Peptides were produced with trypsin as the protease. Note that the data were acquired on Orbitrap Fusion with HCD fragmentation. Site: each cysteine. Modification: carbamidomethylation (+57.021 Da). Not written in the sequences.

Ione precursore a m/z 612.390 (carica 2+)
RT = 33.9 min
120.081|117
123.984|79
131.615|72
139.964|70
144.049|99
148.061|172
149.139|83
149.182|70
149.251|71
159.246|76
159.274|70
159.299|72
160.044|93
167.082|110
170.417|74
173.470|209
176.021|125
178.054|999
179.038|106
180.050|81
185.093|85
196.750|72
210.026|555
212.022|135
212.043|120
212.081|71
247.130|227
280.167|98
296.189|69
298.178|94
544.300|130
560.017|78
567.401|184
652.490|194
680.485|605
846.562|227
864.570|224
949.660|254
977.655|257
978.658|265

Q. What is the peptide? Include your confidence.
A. RLLALIPSIVE
Certainty: 0.99
Not ruled out: nothing close

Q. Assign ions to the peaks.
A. y1 at 148.061, y2 at 247.130, internal IPS-H2O at 280.167, internal IPS at 298.178, y5 at 544.300, b5 at 567.401, a6 at 652.490, b6 at 680.485, b8-H2O at 846.562, b8 at 864.570, a9 at 949.660, b9 at 977.655, b9 13C at 978.658

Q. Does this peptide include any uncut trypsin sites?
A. Uncut after R1; total 1.

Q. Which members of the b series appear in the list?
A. b5, b6, b8 and b9.

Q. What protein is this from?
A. Hemerythrin HHE cation binding domain protein (KsCSTR_40340, Q1Q7N9, Kuenenia stuttgartiensis), residues 105 to 115.

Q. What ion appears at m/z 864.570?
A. The peak at m/z 864.570 is the ion b8, which here means the first 8 residues (RLLALIPS), charge 1+.